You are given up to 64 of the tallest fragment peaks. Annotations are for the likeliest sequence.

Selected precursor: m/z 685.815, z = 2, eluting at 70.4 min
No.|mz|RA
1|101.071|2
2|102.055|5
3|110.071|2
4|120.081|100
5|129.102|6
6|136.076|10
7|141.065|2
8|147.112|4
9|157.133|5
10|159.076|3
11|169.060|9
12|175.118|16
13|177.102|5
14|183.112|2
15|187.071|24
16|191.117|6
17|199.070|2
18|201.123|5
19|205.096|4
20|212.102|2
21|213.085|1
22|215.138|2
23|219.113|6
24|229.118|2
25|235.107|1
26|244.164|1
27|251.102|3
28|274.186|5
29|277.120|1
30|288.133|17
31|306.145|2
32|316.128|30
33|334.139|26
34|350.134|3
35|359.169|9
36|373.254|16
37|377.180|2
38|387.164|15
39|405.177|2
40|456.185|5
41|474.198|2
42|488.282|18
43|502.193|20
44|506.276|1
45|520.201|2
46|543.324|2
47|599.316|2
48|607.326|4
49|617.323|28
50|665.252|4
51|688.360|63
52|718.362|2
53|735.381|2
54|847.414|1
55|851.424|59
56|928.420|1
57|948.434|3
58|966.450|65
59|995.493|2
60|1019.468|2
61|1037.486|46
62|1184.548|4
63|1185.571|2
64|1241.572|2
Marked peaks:
m/z 120.081: immonium F
m/z 966.450: y8
m/z 688.360: y6
m/z 851.424: y7
m/z 1037.486: y9
m/z 316.128: b3-H2O
m/z 617.323: y5
m/z 334.139: b3
m/z 187.071: b2
m/z 502.193: b5-H2O
m/z 488.282: y4
m/z 175.118: y1
m/z 373.254: y3
m/z 387.164: b4-H2O
m/z 136.076: immonium Y
m/z 169.060: b2-H2O
m/z 191.117: int FA-CO
m/z 219.113: int FA
m/z 274.186: y2
m/z 177.102: int GF-CO
m/z 102.055: a1
m/z 205.096: int GF
m/z 1184.548: y10
m/z 665.252: b6-H2O
m/z 948.434: y8-H2O
m/z 159.076: a2
m/z 350.134: int ADY
m/z 599.316: y5-H2O
m/z 520.201: b5
m/z 1019.468: y9-H2O
m/z 405.177: b4
m/z 377.180: a4
m/z 306.145: a3
m/z 1241.572: y11
m/z 235.107: int YA
Peptide call: EGFADYAEDVVR - 99%
Formula: C60H87N15O22 | Theoretical neutral mass: 1369.6150 Da | Explained intensity: 87% | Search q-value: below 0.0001 | Taxon: Nasonia vitripennis | Order not shown by the fragments: none

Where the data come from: The sample derives from Nasonia vitripennis. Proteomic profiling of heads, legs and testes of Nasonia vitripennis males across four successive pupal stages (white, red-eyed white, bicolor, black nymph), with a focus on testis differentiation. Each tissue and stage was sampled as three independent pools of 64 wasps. Enzyme used for proteolysis: trypsin. Note that the instrument was Q Exactive HF.